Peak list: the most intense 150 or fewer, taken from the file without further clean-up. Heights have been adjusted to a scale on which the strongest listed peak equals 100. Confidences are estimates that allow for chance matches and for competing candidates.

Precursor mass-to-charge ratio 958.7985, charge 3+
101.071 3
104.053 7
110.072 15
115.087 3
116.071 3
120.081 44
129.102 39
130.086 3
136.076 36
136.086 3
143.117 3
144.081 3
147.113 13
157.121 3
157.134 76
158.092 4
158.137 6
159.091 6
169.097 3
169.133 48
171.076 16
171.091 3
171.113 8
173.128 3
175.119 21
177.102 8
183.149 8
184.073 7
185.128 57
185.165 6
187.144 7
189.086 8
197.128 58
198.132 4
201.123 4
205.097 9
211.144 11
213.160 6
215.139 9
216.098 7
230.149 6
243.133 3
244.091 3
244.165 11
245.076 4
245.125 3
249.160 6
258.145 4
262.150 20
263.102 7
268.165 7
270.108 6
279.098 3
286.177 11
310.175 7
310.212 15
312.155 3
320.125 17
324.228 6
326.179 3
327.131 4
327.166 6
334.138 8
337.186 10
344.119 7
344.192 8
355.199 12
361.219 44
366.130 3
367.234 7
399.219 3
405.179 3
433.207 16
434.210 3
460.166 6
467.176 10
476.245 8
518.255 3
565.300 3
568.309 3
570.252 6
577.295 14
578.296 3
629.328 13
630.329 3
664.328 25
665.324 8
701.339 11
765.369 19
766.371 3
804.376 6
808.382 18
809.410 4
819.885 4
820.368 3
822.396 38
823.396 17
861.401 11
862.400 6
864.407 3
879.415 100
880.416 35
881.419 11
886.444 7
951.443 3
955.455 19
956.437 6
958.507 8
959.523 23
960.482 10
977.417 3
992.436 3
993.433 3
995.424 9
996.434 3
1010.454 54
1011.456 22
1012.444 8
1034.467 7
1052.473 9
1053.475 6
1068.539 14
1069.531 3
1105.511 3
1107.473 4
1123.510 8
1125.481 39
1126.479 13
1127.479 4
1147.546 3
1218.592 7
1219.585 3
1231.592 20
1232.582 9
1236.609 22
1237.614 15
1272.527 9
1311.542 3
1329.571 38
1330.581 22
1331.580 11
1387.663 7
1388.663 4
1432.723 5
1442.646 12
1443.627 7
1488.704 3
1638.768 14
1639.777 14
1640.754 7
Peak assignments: 175.119 = y1 +R, 262.150 = y2 +S, 361.219 = y3 +V, 476.245 = y4 +D, 577.295 = y5 +T, 664.328 = y6 +S, 765.369 = y7 +T, 822.396 = y8 +G, 879.415 = y9 +G, 1010.454 = y10 +M, 1125.481 = y11 +D, 1272.527 = y12 +F, 1329.571 = y13 +G, 1442.646 = y14 +I, 1638.768 = y16 +PV, 819.885 = y16²⁺, 185.128 = b2 +AI, 286.177 = b3 +T, 995.424 = b9, 1123.510 = b10 +K, 1236.609 = b11 +I, 1432.723 = b13 +PV, 158.092 = y1-NH3, 245.125 = y2-NH3, 344.192 = y3-NH3, 804.376 = y8-H2O, 861.401 = y9-H2O, 992.436 = y10-H2O, 993.433 = y10-NH3, 1107.473 = y11-H2O, 1311.542 = y13-H2O, 268.165 = b3-H2O, 355.199 = b4-H2O, 518.255 = b5-H2O, 977.417 = b9-H2O, 1105.511 = b10-H2O, 1218.592 = b11-H2O, 157.134 = a2, 143.117 = IG-CO internal, 169.133 = PV-CO internal, 171.076 = TS-H2O internal, 171.113 = IG internal, 177.102 = GF-CO internal, 183.149 = IP-CO internal, 185.165 = VI-CO internal, 187.144 = IT-CO internal, 189.086 = TS internal, 197.128 = PV internal, 205.097 = GF internal, 211.144 = IP internal, 213.160 = VI internal, 215.139 = IT internal, 216.098 = NT internal, 230.149 = TK internal, 244.091 = EN internal, 245.076 = DE internal, 263.102 = FD internal, 279.098 = YD internal, 310.212 = IPV internal, 320.125 = GFD internal, 366.130 = SYD internal, 367.234 = PVIG internal, 433.207 = IGFD internal, 460.166 = DENT internal, 467.176 = TSYD internal, 629.328 = PVIGFD internal, 104.053 = imm. M, 120.081 = imm. F, 136.076 = imm. Y, 158.137 = a2+i, 198.132 = PV internal+i, 434.210 = IGFD internal+i, 578.296 = y5+i, 630.329 = PVIGFD internal+i, 766.371 = y7+i, 823.396 = y8+i, 862.400 = y9-H2O+i, 880.416 = y9+i, 881.419 = y9+2i, 996.434 = b9+i, 1011.456 = y10+i, 1126.479 = y11+i, 1127.479 = y11+2i, 1219.585 = b11-H2O+i, 1237.614 = b11+i, 1330.581 = y13+i, 1331.580 = y13+2i, 1639.777 = y16+i
Possible sequences:
* AITSYDENTKIPVIGFDMGGTSTDVSR - 0.99
Monoisotopic mass: 2873.3753 Da
Mass error: -0.6 ppm
Bond coverage: 19 of 26
From protein: 5-oxoprolinase (NCU04569, V5INS7)
Position in protein: 328-354
Organism: Neurospora crassa
Termini: one end was not made by the enzyme
Order not fixed by the main ion series: A1-I2, S4-T9, P12-V13

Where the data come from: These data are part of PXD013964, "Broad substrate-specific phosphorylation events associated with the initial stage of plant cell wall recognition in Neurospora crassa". Organism: Neurospora crassa. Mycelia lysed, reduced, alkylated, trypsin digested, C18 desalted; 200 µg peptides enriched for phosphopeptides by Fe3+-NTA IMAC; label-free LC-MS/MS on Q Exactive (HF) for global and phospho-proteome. Recorded for this sample: strain: FGSC 2489; genotype: wild type; medium: Vogel's salts, pre-grown on 2% sucrose; treatment: glucomannodextrins; dose: 2 mM; time: 2 minute. Enzymatic digestion was performed using trypsin.